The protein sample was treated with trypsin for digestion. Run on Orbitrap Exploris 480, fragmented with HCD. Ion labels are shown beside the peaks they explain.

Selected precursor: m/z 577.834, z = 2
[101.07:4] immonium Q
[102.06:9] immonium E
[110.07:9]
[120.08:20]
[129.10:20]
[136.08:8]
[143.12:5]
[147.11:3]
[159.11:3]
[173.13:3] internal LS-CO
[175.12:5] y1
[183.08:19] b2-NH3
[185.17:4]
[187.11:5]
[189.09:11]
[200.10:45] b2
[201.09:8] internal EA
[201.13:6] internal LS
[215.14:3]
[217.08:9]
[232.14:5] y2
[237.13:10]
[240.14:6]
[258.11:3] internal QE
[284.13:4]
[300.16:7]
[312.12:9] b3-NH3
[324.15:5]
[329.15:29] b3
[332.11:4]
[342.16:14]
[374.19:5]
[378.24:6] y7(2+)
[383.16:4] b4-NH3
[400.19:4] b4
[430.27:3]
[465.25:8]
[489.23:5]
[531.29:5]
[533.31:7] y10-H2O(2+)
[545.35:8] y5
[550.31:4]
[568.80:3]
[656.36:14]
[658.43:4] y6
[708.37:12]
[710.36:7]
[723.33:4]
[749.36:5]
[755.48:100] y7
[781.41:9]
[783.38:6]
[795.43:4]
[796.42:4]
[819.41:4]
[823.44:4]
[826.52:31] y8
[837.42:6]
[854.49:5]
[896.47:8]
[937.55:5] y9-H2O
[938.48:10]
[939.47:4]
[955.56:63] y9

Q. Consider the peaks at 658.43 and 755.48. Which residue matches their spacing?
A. The peaks are 97.05 apart, matching proline (P) with residue mass 97.05.

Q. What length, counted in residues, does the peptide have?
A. Its length is 11 residues.

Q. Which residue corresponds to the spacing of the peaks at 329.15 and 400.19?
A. For a gap of 71.04, the match is alanine (A), with residue mass 71.04.

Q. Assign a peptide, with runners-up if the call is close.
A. AQEAPLSLIGR, 0.99

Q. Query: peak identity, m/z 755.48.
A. The annotation at m/z 755.48 is y7, which stands for the last 7 residues (PLSLIGR), charge 1+.

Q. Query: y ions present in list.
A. y1, y2, y5, y6, y7, y8 and y9.

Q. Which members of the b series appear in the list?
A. b2, b3 and b4.

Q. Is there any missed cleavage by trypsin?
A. Zero missed sites.